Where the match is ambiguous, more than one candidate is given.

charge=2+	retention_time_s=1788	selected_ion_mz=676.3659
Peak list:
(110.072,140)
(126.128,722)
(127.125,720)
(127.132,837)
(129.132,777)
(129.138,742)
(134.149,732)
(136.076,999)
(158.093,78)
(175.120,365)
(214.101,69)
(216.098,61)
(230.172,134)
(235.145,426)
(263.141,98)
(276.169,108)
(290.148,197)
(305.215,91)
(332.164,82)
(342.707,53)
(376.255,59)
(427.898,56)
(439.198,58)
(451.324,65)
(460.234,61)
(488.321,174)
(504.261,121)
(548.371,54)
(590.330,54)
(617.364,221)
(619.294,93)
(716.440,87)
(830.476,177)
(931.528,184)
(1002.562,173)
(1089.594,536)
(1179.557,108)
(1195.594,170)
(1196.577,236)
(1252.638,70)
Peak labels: y1 +R (175.120); y2 +T (276.169); y4 +LV (488.321); y5 +E (617.364); y6 +V (716.440); y7 +N (830.476); y8 +T (931.528); y9 +A (1002.562); y10 +S (1089.594); b2 +VY (263.141); y1-NH3 (158.093); b3-H2O (332.164); a2 (235.145); immonium Y (136.076)
Candidates:
1. VYSATNVELVTR | 99%
Elemental formula: C59H98N16O20; Calculated monoisotopic mass: 1350.7143 Da; Error: +2.2 ppm; Explained intensity: 36%; From protein: Ankyrin repeat domain-containing protein 13D (Ankrd13d, Q6PD24); Position in protein: 267-278; Species: Mus musculus; Observed mass: 1350.717 Da; Residues whose order the peaks leave open: V1-Y2, L9-V10

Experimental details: The origin of the sample is Mus musculus. Sample details: material: medial prefrontal cortex. Protease used: trypsin. Acquisition was done on Orbitrap Fusion Lumos.